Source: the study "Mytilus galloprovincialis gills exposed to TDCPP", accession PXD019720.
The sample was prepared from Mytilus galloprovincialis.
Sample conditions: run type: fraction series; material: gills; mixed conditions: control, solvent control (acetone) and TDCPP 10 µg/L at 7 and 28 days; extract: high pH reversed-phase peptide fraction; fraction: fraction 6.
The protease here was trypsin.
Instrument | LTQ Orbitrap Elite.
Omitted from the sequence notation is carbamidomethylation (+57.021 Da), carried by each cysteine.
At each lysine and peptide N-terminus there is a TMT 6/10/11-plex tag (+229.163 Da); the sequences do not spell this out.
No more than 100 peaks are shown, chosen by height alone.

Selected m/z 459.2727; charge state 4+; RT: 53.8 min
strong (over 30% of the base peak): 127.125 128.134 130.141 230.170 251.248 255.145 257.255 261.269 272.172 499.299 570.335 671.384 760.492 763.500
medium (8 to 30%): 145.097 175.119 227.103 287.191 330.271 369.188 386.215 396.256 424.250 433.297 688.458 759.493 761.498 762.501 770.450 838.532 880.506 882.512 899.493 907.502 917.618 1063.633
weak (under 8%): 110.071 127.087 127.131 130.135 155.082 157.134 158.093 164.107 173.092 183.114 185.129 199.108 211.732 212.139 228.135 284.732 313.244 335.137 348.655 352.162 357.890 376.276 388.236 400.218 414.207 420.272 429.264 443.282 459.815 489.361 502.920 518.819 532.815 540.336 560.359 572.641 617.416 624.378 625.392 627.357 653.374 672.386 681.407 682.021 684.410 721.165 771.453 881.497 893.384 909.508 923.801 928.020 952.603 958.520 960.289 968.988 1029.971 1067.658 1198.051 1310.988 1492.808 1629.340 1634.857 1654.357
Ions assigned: y1 +R (175.12); y2 +P (272.17); y3 +N (386.22); y4 +L (499.30); y5 +A (570.34); y6 +T (671.38); y7 +V (770.45); y8 +E (899.49); b1 +G (287.19); b2 +H (424.25); b4 +KG (838.53); b6^2 +PE (532.82); y1-17 (158.09); y2-17 (255.15); y3-17 (369.19); y6-18 (653.37); b3-18 (763.50); a2 (396.26); int GP-28 (127.09); int TA-28 (145.10); int GP (155.08); int AL-28 (157.13); int TA (173.09); int AL (185.13); int PE-28 (199.11); int PE (227.10); int LN (228.14); int TALN (400.22); imm H (110.07); cleaved tag (230.17); reporter (127.13); reporter (127.13); reporter (128.13); reporter (130.14); reporter (130.14); y6 M+1 (672.39); y7 M+1 (771.45)
Candidates, best first:
#1 GHKGPEVTALNPR (99%)
PTMs: only the fixed ones
Explained intensity: 56%
Backbone bonds with an ion: 11 of 12
Protein: Glutathione S-transferase (MGAL_10B042875, A0A8B6BF20)
Taxon: Mytilus galloprovincialis
Precursor neutral mass: 1833.062 Da
Stretches of unproven order: K3-G4